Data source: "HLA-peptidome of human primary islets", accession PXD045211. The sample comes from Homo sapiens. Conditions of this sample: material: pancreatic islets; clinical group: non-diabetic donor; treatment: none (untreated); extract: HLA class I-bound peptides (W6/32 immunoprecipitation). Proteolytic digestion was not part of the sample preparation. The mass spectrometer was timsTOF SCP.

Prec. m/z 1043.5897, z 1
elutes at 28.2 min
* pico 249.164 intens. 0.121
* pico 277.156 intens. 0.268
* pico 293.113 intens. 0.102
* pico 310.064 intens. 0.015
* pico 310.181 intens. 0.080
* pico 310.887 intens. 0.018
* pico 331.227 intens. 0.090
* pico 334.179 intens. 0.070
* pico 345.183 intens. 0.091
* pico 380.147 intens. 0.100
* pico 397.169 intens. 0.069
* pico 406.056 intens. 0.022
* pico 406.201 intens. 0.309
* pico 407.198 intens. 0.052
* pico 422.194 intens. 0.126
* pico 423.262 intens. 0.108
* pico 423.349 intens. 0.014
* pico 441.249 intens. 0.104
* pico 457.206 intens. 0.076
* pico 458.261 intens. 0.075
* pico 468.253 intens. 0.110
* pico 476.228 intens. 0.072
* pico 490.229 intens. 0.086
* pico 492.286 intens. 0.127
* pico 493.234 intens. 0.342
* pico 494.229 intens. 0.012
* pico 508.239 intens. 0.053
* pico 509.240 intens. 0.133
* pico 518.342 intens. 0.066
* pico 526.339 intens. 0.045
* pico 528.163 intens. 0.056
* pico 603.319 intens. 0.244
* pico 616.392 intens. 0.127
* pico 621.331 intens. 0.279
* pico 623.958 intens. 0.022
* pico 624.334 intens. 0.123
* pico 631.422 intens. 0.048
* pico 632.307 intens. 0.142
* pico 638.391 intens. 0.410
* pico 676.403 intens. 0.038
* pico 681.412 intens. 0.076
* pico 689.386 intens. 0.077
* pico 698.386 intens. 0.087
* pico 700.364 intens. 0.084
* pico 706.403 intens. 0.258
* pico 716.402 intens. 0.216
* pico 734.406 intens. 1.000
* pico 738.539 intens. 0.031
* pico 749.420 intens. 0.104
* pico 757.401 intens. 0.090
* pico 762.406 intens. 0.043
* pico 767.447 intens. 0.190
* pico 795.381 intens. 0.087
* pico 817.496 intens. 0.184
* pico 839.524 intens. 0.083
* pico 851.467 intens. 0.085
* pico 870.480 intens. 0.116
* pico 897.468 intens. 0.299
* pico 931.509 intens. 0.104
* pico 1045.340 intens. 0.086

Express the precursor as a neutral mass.
1042.582 Da, calculated as (m/z − 1.00728) × 1.

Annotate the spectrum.
a(2) = 249.164, b(2) = 277.156, int(YE) = 293.113, y(2) = 310.181, int(ESK) = 345.183, int(YES) = 380.147, b(3) = 406.201, b(3) iso1 = 407.198, y(3) = 423.262, int(ESKL) = 458.261, int(SKLY) = 492.286, b(4) = 493.234, b(4) iso1 = 494.229, int(YESK) = 508.239, b(5)-18 = 603.319, b(5) = 621.331, y(5) = 638.391, b(6)-18 = 716.402, b(6) = 734.406, y(6)-18 = 749.420, y(6) = 767.447, b(7) = 897.468

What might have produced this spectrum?
LYESKLYK [99%]